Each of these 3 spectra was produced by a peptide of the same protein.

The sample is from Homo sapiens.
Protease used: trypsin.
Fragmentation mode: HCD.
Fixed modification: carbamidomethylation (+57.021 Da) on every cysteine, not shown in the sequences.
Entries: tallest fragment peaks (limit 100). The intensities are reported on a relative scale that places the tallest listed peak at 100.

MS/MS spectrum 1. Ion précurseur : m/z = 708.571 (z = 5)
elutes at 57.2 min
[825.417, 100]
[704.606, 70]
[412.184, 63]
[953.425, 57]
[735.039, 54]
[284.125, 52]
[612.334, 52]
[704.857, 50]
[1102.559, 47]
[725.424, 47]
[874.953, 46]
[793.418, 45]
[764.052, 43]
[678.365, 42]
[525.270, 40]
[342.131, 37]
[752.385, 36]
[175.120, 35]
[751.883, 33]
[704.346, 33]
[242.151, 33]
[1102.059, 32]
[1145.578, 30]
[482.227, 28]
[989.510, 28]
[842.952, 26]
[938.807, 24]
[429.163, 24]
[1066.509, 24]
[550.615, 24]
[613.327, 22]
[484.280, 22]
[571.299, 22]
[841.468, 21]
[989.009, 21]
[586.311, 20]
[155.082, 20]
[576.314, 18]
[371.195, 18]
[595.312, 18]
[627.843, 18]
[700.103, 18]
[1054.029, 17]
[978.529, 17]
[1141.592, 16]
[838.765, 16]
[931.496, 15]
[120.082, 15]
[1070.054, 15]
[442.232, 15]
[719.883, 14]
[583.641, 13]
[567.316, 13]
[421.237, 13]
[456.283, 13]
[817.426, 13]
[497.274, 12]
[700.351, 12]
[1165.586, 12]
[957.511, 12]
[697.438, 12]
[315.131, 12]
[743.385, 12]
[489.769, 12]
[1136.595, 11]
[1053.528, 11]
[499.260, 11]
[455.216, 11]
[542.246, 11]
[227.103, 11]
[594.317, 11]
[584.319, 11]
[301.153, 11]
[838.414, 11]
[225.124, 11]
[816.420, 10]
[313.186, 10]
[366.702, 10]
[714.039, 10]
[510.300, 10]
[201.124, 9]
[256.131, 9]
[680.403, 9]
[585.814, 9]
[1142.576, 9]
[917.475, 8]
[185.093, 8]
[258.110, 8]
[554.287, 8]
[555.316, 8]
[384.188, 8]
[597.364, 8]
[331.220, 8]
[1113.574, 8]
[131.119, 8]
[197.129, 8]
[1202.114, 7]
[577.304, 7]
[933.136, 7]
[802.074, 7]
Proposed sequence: LQAELGIPGEQISPEDIVFM[Oxidation]TIYHHKAKSDR
Probability correct: 0.99
Alternatives: none
What each peak is: immonium F 120.082; internal PG 155.082; y(1) 175.120; internal SP 185.093; internal IS 201.124; b(2)-NH3 225.124; internal PE 227.103; b(2) 242.151; internal EQ 258.110; internal PGE 284.125; b(3) 313.186; internal GEQ 315.131; internal PED 342.131; internal EQI 371.195; internal PGEQ 412.184; y(7)++ 421.237; internal SPED 429.163; b(4) 442.232; internal PEDI 455.216; y(8)++ 489.769; internal PGEQI 525.270; y(13)+++ 550.615; internal PEDIV 554.287; b(5) 555.316; y(9)++ 571.299; y(5) 576.314; y(14)+++ 583.641; b(6)-NH3 595.312; b(6) 612.334; y(10)++ 627.843; y(11)++ 678.365; y(12)-CH4SO++ 719.883; b(7) 725.424; y(18)+++ 735.039; y(12)++ 751.883; y(12)++ M+1 752.385; y(19)+++ 764.052; y(13)-CH4SO++ 793.418; y(13)-H2O++ 816.420; y(13)++ 825.417; y(7) 841.468; y(14)-CH4SO++ 842.952; y(14)++ 874.953; y(15)++ 931.496; y(24)+++ 938.807; y(8) 978.529; y(16)++ 989.009; y(16)++ M+1 989.510; y(17)++ 1053.528; y(17)++ M+1 1054.029; y(18)-CH4SO++ 1070.054; y(18)++ 1102.059; y(18)++ M+1 1102.559; y(19)-CH4SO++ 1113.574; b(11) 1136.595; y(9) 1141.592; y(30)+++ 1142.576; y(19)++ 1145.578; y(20)++ 1202.114

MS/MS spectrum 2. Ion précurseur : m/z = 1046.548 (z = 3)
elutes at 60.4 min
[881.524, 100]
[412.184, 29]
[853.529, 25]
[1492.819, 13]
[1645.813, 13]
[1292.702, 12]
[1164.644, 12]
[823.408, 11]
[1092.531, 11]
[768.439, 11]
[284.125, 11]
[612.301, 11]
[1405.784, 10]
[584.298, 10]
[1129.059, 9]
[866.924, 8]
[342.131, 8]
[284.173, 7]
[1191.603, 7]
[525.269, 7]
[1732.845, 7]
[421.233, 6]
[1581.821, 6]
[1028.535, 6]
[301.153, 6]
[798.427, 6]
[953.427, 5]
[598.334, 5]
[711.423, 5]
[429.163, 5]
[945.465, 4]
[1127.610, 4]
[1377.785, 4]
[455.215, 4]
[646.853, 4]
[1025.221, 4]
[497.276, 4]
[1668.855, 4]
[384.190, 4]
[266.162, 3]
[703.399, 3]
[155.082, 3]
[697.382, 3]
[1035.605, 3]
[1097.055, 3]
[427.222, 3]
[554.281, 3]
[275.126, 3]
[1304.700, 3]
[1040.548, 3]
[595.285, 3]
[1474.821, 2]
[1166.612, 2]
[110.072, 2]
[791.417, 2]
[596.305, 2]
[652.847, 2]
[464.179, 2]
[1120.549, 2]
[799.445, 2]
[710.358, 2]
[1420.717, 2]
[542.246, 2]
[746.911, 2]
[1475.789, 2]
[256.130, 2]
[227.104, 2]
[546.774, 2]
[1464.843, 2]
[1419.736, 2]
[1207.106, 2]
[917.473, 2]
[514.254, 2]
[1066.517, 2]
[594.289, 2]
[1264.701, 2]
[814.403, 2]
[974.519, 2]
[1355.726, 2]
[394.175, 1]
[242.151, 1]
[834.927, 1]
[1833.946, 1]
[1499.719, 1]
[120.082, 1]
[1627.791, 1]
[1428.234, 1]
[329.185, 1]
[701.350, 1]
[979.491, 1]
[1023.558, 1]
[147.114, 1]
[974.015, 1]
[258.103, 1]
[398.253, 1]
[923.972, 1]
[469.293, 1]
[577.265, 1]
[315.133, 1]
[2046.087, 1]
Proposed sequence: RLQAELGIPGEQISPEDIVFM[Oxidation]TIYHHK
Probability correct: 0.99
Alternatives: none
What each peak is: immonium H 110.072; immonium F 120.082; y(1) 147.114; internal PG 155.082; internal PE 227.104; internal LQ 242.151; y(2)-H2O 266.162; internal HH 275.126; internal PGE 284.125; y(2) 284.173; internal GEQ 315.133; internal QIS 329.185; internal PED 342.131; b(3) 398.253; internal PGEQ 412.184; y(3) 421.233; internal ISPE 427.222; internal SPED 429.163; internal PEDI 455.215; b(4) 469.293; internal PGEQI 525.269; y(8)++ 546.774; internal PEDIV 554.281; y(4) 584.298; y(9)++ 596.305; b(5) 598.334; internal PGEQIS 612.301; b(12)++ 646.853; y(10)++ 652.847; y(5) 697.382; y(11)-H2O++ 701.350; b(13)++ 703.399; y(11)++ 710.358; b(6) 711.423; b(14)++ 746.911; b(7) 768.439; y(6) 798.427; y(13)-H2O++ 814.403; y(13)++ 823.408; y(14)-CH4SO++ 834.927; a(8) 853.529; y(14)++ 866.924; b(8) 881.524; b(17)++ 917.473; y(7) 945.465; b(18)++ 974.015; b(18)++ M+1 974.519; b(19)++ 1023.558; y(8)-CH4SO 1028.535; b(10) 1035.605; prec-H2O+++ 1040.548; y(8) 1092.531; y(19)-CH4SO++ 1097.055; y(19)-NH3++ 1120.549; y(9)-CH4SO 1127.610; y(19)++ 1129.059; b(11) 1164.644; y(9) 1191.603; a(12) 1264.701; b(12) 1292.702; y(10) 1304.700; y(11)-CH4SO 1355.726; a(13) 1377.785; b(13) 1405.784; b(14)-H2O 1474.821; b(14)-NH3 1475.789; b(14) 1492.819; y(13)-CH4SO 1581.821; y(13)-H2O 1627.791; y(13) 1645.813; y(14)-CH4SO 1668.855; y(14) 1732.845; b(17) 1833.946; b(19) 2046.087

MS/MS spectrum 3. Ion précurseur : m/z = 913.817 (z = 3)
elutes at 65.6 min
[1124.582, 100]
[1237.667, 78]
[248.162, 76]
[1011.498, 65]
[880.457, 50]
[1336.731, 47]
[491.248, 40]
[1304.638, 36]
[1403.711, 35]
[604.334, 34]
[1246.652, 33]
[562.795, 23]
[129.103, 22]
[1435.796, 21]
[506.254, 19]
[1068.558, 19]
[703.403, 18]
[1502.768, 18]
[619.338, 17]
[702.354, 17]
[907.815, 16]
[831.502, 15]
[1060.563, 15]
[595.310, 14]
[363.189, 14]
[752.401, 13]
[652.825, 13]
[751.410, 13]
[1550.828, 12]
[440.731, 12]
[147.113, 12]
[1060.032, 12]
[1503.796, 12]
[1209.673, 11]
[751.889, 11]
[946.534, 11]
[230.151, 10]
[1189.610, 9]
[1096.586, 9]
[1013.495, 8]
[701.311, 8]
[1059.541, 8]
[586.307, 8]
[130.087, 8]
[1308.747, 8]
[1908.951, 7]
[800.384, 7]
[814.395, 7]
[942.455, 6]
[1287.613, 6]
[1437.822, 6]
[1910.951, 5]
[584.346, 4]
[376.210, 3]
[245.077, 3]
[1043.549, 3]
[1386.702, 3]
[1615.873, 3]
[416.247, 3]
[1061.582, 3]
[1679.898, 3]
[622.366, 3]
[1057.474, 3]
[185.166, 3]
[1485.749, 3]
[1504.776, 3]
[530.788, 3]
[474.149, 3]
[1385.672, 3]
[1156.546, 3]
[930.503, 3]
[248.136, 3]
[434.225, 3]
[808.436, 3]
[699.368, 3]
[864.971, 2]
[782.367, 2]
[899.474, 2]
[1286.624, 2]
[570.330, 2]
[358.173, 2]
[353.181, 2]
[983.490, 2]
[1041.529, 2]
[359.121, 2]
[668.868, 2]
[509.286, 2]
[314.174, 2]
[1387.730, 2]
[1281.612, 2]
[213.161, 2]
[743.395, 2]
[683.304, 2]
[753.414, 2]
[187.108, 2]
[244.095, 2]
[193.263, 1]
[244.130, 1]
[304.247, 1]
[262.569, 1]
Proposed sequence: [Gln->pyro-Glu]-QLQRLEEMLIVVDENDKVIGADTK
Probability correct: 0.99
Alternatives: none
What each peak is: y(1)-H2O 129.103; y(1)-NH3 130.087; y(1) 147.113; internal IV-CO 185.166; internal IV 213.161; y(2)-H2O 230.151; internal EN 244.095; internal DK 244.130; internal DE 245.077; y(2) 248.162; internal VVD 314.174; b(3) 353.181; internal NDK 358.173; internal DEN 359.121; y(3) 363.189; b(6)++ 376.210; y(8)++ 416.247; y(4) 434.225; b(7)++ 440.731; internal DEND 474.149; y(5) 491.248; b(8)++ 506.254; b(4) 509.286; y(10)++ 530.788; b(9)++ 562.795; y(11)-H2O++ 586.307; y(11)++ 595.310; y(6) 604.334; b(10)++ 619.338; b(5) 622.366; y(12)++ 652.825; b(11)++ 668.868; y(13)++ 702.354; y(7) 703.403; b(6) 751.410; y(14)++ 751.889; y(15)++ 808.436; y(8) 831.502; y(16)++ 864.971; b(7) 880.457; prec-H2O+++ 907.815; y(17)++ 930.503; y(9) 946.534; b(8) 1011.498; y(10)-NH3 1043.549; y(19)++ 1059.541; b(18)-NH3++ 1060.032; y(10) 1060.563; b(18)++ 1068.558; a(9) 1096.586; b(9) 1124.582; y(11) 1189.610; a(10) 1209.673; b(10) 1237.667; b(22)++ 1246.652; y(12)-H2O 1286.624; y(12)-NH3 1287.613; y(12) 1304.638; a(11) 1308.747; b(11) 1336.731; y(13)-NH3 1386.702; y(13) 1403.711; b(12) 1435.796; y(14)-NH3 1485.749; y(14) 1502.768; b(13) 1550.828; y(15) 1615.873; b(14) 1679.898; b(16) 1908.951

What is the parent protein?
Isopentenyl-diphosphate delta-isomerase 2 (IDI2, Q9BXS1).

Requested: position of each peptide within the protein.
QLQRLEEMLIVVDENDKVIGADTK (13-36), RLQAELGIPGEQISPEDIVFMTIYHHK (111-137), LQAELGIPGEQISPEDIVFMTIYHHKAKSDR (112-142).

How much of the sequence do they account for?
56/227 residues (25%).